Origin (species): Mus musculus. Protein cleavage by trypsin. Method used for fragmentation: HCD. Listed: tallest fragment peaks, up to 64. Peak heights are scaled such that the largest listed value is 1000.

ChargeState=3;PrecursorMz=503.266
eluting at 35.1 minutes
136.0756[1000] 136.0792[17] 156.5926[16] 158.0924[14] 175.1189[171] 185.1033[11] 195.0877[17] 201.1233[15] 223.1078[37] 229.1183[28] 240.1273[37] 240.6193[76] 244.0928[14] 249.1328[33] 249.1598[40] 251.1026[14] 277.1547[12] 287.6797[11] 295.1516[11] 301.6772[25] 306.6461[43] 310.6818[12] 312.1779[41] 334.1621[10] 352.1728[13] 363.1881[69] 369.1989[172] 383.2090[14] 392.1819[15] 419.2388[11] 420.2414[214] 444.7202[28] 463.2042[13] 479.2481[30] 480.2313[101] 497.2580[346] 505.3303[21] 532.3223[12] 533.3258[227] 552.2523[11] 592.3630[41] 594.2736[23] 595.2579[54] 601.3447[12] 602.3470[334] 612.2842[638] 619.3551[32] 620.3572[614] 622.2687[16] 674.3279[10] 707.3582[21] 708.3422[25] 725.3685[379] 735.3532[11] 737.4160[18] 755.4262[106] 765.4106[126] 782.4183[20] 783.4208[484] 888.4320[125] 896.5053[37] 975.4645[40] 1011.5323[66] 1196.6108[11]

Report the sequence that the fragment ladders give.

Charge 3+ and m/z 503.266 put the neutral mass of the precursor at 1506.776 Da.

Series: y; read from: C-terminus; start: water plus a proton (19.018):
y1 175.1189: +156.1011 = R
y2 312.1779: +137.0590 = H
y3 369.1989: +57.0210 = G
y4 497.2580: +128.0591 = Q
y5 612.2842: +115.0262 = D
y6 725.3685: +113.0843 = L/I
y7 888.4320: +163.0635 = Y
y8 975.4645: +87.0325 = S
Taking the last y ion from MH+ leaves 532.32 = perhaps D + L/I, or E + V, or M + P, after taking off the terminal +304.21 (order unknown)

b series, reading in from the N-terminus, initial value a proton (1.007):
b1 420.2414: +419.2341 = D with the terminal +304.21
b2 533.3258: +113.0844 = L/I
b3 620.3572: +87.0314 = S
b4 783.4208: +163.0636 = Y
b5 896.5053: +113.0845 = L/I
b6 1011.5323: +115.0270 = D
b8 1196.6108: +185.0785 = perhaps A + N, or G + Q (order unknown)
Step from the last b ion to MH+ less water: 293.16 = perhaps H + R (order unknown)

Record: peptide [TMTpro]-DLSYLDQGHR, matched; mass 1506.775 Da, calculated. Telling L from I takes more than these masses.

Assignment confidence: very strong
Peak annotations:
immonium Y: 136.0756
y2²⁺: 156.5926
y1-NH3: 158.0924
y1: 175.1189
y3²⁺: 185.1033
int GH: 195.0877
int LS: 201.1233
int SY-CO: 223.1078
int LD: 229.1183
y4-NH3²⁺: 240.6193
int DQ: 244.0928
y4²⁺: 249.1328
int YL-CO: 249.1598
int SY: 251.1026
int YL: 277.1547
y2-NH3: 295.1516
y5²⁺: 306.6461
y2: 312.1779
y3-NH3: 352.1728
y6²⁺: 363.1881
y3: 369.1989
int YLD: 392.1819
b1: 420.2414
y7²⁺: 444.7202
y4-H2O: 479.2481
y4-NH3: 480.2313
y4: 497.2580
a2: 505.3303
b2: 533.3258
a3: 592.3630
y5-H2O: 594.2736
y5-NH3: 595.2579
b3-H2O: 602.3470
y5: 612.2842
b3: 620.3572
y6-H2O: 707.3582
y6-NH3: 708.3422
y6: 725.3685
a4: 755.4262
b4-H2O: 765.4106
b4: 783.4208
y7: 888.4320
b5: 896.5053
y8: 975.4645
b6: 1011.5323
b8: 1196.6108